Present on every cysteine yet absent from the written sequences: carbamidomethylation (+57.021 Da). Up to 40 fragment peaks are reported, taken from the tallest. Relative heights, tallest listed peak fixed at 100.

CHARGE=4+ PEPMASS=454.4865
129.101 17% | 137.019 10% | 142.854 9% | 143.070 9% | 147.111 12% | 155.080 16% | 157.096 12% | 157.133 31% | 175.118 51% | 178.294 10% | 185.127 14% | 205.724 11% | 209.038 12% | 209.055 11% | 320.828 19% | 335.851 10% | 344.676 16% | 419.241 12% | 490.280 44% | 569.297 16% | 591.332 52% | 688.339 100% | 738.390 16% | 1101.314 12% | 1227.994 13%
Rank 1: LAAEHGVAIGAHPGFPDR
Est. probability: 0.60
Interpreted peaks: 175.12 -> y1, 688.34 -> y6, 344.68 -> y6^2, 569.30 -> y11^2, 185.13 -> b2, 157.13 -> a2, 129.10 -> GV-CO internal, 155.08 -> PG internal, 157.10 -> GV internal

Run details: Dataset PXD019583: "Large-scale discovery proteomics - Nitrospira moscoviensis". The sample under study is from Nitrospira moscoviensis. Conditions of this sample: run type: fraction series; strain: M-1; genome: NZ_CP011801.1; material: cells; medium: NOB mineral salts medium with nitrite; setting: membrane bioreactor, steady state; extract: soluble protein fraction, high pH reversed-phase fractionated; fraction: high pH fraction 5. The protease used was trypsin. Instrument of acquisition: Q Exactive.